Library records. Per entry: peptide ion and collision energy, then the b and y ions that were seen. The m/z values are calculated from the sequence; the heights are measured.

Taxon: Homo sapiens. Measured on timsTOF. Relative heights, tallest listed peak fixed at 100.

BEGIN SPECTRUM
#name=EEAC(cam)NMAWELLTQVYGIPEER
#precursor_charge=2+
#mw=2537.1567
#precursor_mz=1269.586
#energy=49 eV
picco 304.16: 57 [y(2)]; picco 530.26: 100 [y(4)]; picco 863.43: 81 [y(7)]; picco 992.36: 49 [b(8)]; picco 1090.55: 76 [y(9)]; picco 1121.40: 45 [b(9)]; picco 1191.60: 55 [y(10)]; picco 1304.68: 48 [y(11)]
END SPECTRUM

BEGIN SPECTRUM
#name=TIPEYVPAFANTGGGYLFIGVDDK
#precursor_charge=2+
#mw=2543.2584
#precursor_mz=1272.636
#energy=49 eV
picco 377.17: 81 [y(3)]; picco 441.23: 52 [b(4)]; picco 533.26: 38 [y(5)]; picco 604.30: 100 [b(5)]; picco 646.34: 43 [y(6)]; picco 703.37: 52 [b(6)]; picco 793.41: 35 [y(7)]; picco 800.42: 33 [b(7)]
picco 1018.52: 38 [b(9)]; picco 1240.62: 41 [y(12)]; picco 1418.70: 41 [b(14)]; picco 1526.75: 23 [y(15)]; picco 1638.78: 44 [b(16)]
END SPECTRUM

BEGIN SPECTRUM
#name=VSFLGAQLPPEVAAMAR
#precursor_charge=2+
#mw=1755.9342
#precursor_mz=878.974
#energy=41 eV
picco 334.18: 15 [b(3)]; picco 447.26: 23 [b(4)]; picco 448.23: 5 [y(4)]; picco 504.28: 17 [b(5)]; picco 519.27: 14 [y(5)]; picco 575.32: 14 [b(6)]; picco 703.38: 36 [b(7)]; picco 747.38: 18 [y(7)]
picco 816.46: 65 [b(8)]; picco 844.43: 9 [y(8)]; picco 941.49: 100 [y(9)]; picco 1054.57: 19 [y(10)]; picco 1139.61: 15 [b(11)]; picco 1182.63: 19 [y(11)]; picco 1253.67: 12 [y(12)]; picco 1309.72: 15 [b(13)]
picco 1310.69: 33 [y(13)]; picco 1423.77: 18 [y(14)]
END SPECTRUM

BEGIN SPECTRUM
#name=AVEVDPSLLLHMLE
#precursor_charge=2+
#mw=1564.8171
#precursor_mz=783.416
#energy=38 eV
picco 261.14: 28 [y(2)]; picco 300.16: 60 [b(3)]; picco 392.18: 34 [y(3)]; picco 399.22: 42 [b(4)]; picco 514.25: 43 [b(5)]; picco 529.24: 21 [y(4)]; picco 611.30: 14 [b(6)]; picco 642.33: 14 [y(5)]
picco 755.41: 38 [y(6)]; picco 811.42: 47 [b(8)]; picco 924.50: 44 [b(9)]; picco 955.53: 27 [y(8)]; picco 1052.58: 100 [y(9)]; picco 1167.61: 15 [y(10)]; picco 1266.68: 25 [y(11)]; picco 1305.69: 28 [b(12)]
picco 1395.72: 23 [y(12)]
END SPECTRUM

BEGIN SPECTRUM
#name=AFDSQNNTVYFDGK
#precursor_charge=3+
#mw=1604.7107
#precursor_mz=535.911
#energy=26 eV
picco 593.28: 53 [y(10)++]; picco 636.80: 100 [y(11)++]; picco 694.31: 94 [y(12)++]; picco 767.84: 69 [y(13)++]
END SPECTRUM

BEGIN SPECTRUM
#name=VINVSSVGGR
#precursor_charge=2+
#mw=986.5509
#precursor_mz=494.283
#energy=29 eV
picco 213.16: 9 [b(2)]; picco 289.16: 5 [y(3)]; picco 327.20: 13 [b(3)]; picco 388.23: 14 [y(4)]; picco 426.27: 7 [b(4)]; picco 475.26: 25 [y(5)]; picco 513.30: 8 [b(5)]; picco 562.29: 61 [y(6)]
picco 600.34: 9 [b(6)]; picco 661.36: 35 [y(7)]; picco 775.41: 100 [y(8)]; picco 888.49: 9 [y(9)]
END SPECTRUM